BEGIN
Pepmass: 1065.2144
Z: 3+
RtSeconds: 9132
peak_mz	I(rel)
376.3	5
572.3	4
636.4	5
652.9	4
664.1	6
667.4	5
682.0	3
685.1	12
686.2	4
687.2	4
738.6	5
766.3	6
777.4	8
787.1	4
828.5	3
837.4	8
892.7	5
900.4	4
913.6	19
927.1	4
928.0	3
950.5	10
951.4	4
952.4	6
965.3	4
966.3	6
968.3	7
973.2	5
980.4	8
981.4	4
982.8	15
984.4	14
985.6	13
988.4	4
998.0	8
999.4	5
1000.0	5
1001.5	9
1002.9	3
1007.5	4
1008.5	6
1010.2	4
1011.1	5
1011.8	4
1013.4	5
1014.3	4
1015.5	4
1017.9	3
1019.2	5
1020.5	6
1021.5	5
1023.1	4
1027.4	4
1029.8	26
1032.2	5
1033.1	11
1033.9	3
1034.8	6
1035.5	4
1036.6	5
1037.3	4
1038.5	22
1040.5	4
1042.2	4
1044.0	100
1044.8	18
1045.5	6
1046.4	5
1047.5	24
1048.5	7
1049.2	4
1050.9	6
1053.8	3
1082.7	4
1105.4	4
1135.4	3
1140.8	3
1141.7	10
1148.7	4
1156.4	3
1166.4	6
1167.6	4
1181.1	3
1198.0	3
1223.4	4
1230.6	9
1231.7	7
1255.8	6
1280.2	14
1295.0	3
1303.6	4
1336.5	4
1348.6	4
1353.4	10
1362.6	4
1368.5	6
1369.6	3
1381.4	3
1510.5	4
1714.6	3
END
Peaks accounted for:
- y3 +LM(ox)K(tmt), 636.4
- y6 +FFD, 1045.5
- y15++, 1007.5
- b7, 984.4
- b17-H2O++, 1001.5
- y9++ or b4, 685.1
- b15++ or b6, 913.6
- y6 isotope, 1046.4
Match: (tmt)-NLLDIDAPVTVC(cam)GDIHGQ(deam)FFDLM(ox)K(tmt) (45%) / (tmt)-N(deam)LLDIDAPVTVC(cam)GDIHGQFFDLM(ox)K(tmt) (20%) / something unlisted (35%)
The site of the modification is ambiguous.
Neutral mass: 3192.621 Da

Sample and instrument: The sample was prepared from Mus musculus. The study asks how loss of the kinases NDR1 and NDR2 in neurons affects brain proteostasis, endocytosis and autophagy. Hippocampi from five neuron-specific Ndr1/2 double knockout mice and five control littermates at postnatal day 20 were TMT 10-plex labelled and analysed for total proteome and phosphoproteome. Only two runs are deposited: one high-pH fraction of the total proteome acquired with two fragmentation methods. Experimental condition: strain: C57BL/6J background; material: hippocampus; time: postnatal day 20; extract: total proteome (phospho-enrichment flow-through), high-pH reversed-phase fraction; tmt mix: 5 control and 5 Ndr1/2 double knockout hippocampi; fraction: high-pH fraction 4. Peptides were generated by digestion with trypsin. The fragmentation method was CID, and the measurements were made on Orbitrap Eclipse. Low-resolution MS/MS; allow 0.5 m/z on fragment masses.